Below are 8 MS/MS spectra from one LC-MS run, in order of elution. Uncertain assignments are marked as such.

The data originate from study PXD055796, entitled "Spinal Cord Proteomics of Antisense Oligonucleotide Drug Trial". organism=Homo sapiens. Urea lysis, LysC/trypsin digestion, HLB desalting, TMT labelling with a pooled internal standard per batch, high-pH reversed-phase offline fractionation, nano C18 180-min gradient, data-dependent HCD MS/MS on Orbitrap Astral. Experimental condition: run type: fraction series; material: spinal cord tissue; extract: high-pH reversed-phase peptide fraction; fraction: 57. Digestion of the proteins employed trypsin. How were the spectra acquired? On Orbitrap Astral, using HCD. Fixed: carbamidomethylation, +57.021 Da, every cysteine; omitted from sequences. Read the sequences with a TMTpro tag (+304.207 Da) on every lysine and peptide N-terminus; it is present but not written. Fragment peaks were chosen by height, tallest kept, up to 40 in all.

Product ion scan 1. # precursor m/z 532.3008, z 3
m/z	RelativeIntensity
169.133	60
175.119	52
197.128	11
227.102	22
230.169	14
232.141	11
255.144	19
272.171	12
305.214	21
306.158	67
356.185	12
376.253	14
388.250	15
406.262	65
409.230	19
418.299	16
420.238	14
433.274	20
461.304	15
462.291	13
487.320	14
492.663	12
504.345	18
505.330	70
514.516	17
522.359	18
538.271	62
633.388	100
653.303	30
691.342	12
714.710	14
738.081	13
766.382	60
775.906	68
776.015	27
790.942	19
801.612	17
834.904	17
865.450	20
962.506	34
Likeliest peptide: TVQPVLDEHPR, 0.99
Share of listed intensity explained: 58%
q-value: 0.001
Precursor neutral mass: 1593.881 Da
Cleavage: one end was not made by the enzyme
Labelled peaks: [(633.39, "b_3"), (505.33, "b_2"), (406.26, "b_1"), (538.27, "y_4"), (766.38, "y_6"), (169.13, "int. PV-CO"), (175.12, "y_1"), (962.51, "y_8"), (653.30, "y_5"), (305.21, "tag ion"), (865.45, "y_7"), (255.14, "y_2-NH3"), (409.23, "y_3"), (487.32, "b_2-H2O"), (272.17, "y_2"), (691.34, "int. PVLDEH"), (197.13, "int. PV")]

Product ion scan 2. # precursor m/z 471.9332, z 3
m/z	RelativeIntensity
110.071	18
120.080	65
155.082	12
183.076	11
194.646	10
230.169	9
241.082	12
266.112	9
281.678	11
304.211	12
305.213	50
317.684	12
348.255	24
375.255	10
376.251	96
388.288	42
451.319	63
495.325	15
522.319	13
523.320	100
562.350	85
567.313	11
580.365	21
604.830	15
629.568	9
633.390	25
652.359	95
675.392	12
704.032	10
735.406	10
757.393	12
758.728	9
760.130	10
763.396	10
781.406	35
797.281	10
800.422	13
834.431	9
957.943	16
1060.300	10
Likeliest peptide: AFEEAE(-h2o)K, 0.55; else AFEE(-h2o)AEK, 0.10
Too few site-determining ions to place the modification firmly.
Precursor neutral mass: 1412.778 Da
Labelled peaks, taking the likeliest candidate: [(523.32, "b_2"), (376.25, "b_1"), (652.36, "b_3"), (562.35, "y_2"), (120.08, "immonium F"), (451.32, "y_1"), (305.21, "tag ion"), (781.41, "b_4"), (633.39, "y_3"), (348.26, "a_1"), (495.33, "a_2"), (155.08, "int. AE(-h2o)-CO"), (183.08, "int. AE(-h2o)"), (281.68, "y_2++"), (763.40, "b_4-H2O"), (834.43, "b_5-H2O")]

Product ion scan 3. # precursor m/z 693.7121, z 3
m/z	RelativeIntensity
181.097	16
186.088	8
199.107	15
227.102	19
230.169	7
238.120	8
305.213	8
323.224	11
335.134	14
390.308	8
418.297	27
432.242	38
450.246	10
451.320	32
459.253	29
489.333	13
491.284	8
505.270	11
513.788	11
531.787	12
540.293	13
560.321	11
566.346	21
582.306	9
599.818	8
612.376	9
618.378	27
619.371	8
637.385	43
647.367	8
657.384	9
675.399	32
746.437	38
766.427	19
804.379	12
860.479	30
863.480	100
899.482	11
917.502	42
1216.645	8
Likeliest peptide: IAEGANGPTTPEADK, 0.99
Share of listed intensity explained: 74%
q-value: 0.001
Precursor neutral mass: 2078.114 Da
Cleavage: one end was not made by the enzyme
Labelled peaks: [(863.48, "y_5"), (637.39, "y_3"), (917.50, "b_7"), (746.44, "b_5"), (432.24, "y_5++"), (675.40, "b_4"), (451.32, "y_1"), (860.48, "b_6"), (618.38, "b_3"), (418.30, "b_1"), (566.35, "y_2"), (227.10, "int. PE"), (766.43, "y_4"), (181.10, "int. PT-H2O"), (199.11, "int. PT"), (489.33, "b_2"), (899.48, "b_7-H2O"), (657.38, "b_4-H2O"), (305.21, "tag ion"), (1216.65, "b_10"), (619.37, "y_3-H2O"), (186.09, "int. AN")]

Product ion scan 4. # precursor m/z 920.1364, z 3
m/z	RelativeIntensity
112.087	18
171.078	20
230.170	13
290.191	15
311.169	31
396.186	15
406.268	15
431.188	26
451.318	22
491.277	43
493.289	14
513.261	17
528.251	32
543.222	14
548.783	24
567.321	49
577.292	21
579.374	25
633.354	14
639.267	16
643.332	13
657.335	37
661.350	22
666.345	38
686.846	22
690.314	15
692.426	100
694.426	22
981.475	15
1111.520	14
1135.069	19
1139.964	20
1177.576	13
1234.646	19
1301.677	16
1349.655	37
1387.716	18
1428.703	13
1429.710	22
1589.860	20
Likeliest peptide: GEP(ox)GPP(ox)GPAGFAGPP(ox)GADGQP(ox)GAK, 0.35
Precursor neutral mass: 2757.387 Da
Labelled peaks: [(692.43, "y_4"), (491.28, "b_2"), (657.34, "y_11-NH3++"), (579.37, "y_3"), (661.35, "b_4"), (1429.71, "b_13 13C"), (451.32, "y_1"), (1387.72, "y_12"), (396.19, "int. P(ox)GPAG"), (290.19, "y_3++"), (633.35, "a_4"), (643.33, "b_4-H2O"), (1428.70, "b_13")]

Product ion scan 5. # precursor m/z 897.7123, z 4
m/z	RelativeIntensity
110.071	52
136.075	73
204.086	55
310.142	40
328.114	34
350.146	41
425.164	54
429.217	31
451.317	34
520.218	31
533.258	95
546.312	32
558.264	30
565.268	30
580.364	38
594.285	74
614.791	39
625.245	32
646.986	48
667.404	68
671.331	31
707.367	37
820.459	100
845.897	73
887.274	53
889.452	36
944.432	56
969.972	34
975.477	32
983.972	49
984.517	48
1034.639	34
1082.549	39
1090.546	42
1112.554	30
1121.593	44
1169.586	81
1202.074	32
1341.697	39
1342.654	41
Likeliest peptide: TRDDSADYIPHDIYVIGTQEDPLSEK as its M+2 isotope, 0.90
Share of listed intensity explained: 31%
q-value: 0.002
Precursor neutral mass: 3586.820 Da (M+2 peak)
Labelled peaks: [(533.26, "b_7++"), (136.08, "immonium Y"), (845.90, "b_12++"), (110.07, "immonium H"), (983.97, "b_14++"), (1121.59, "y_7"), (350.15, "int. PHD"), (614.79, "b_8++"), (580.36, "y_2"), (451.32, "y_1"), (671.33, "b_9++")]

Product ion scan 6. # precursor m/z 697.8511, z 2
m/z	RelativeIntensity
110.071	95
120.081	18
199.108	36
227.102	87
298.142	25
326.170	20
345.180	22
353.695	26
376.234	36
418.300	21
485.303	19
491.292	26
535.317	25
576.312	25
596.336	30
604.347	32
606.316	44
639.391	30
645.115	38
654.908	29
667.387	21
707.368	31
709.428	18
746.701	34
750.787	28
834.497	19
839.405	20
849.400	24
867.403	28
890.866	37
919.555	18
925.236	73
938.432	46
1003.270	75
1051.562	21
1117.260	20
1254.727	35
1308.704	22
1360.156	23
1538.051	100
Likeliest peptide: WDTCAPEVI, 0.60
Precursor neutral mass: 1393.688 Da
Labelled peaks: [(938.43, "b_5"), (606.32, "b_2"), (707.37, "b_3"), (867.40, "b_4"), (491.29, "b_1"), (839.41, "a_4")]

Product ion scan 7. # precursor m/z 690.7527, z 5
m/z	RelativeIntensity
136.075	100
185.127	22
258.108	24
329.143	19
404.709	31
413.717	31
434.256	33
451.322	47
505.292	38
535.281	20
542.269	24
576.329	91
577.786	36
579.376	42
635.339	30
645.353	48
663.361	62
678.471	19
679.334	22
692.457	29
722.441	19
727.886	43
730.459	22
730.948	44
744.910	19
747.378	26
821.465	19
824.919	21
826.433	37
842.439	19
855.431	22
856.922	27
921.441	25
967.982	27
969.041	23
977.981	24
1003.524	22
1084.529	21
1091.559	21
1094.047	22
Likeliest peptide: EAASYQ(deam)EALARLEEEGQSLKDEM(ox)AR, 0.55; else EAASYQEALARLEEEGQSLKDEM(ox)AR as its M+1 isotope, 0.35
The 1 Da shift has two readings: isotope or deamidation.
Precursor neutral mass: 3448.727 Da
Labelled peaks, taking the likeliest candidate: [(136.08, "immonium Y"), (576.33, "b_3"), (663.36, "b_4"), (645.35, "b_4-H2O"), (727.89, "y_10++"), (505.29, "b_2"), (826.43, "b_5"), (434.26, "b_1"), (635.34, "y_8++"), (856.92, "y_12++"), (921.44, "y_13++"), (977.98, "y_14++"), (185.13, "int. AL"), (824.92, "y_12-CH4SO++"), (1091.56, "y_16++"), (535.28, "y_6++")]

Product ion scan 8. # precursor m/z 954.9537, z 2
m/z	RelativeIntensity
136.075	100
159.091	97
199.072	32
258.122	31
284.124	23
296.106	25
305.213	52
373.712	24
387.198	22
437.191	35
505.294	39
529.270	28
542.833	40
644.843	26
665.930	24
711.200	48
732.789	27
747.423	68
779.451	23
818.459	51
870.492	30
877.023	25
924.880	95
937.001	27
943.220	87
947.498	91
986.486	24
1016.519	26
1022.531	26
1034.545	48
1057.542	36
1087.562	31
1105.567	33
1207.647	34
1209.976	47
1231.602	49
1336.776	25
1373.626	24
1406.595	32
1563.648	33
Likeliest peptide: EALEAESAWCYLY, 0.99
Share of listed intensity explained: 39%
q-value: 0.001
Precursor neutral mass: 1907.893 Da
Cleavage: one end was not made by the enzyme
Labelled peaks: [(136.08, "immonium Y"), (159.09, "immonium W"), (947.50, "b_6"), (747.42, "b_4"), (305.21, "tag ion"), (818.46, "b_5"), (1034.55, "b_7"), (505.29, "b_2"), (1105.57, "b_8"), (1087.56, "b_8-H2O"), (1016.52, "b_7-H2O")]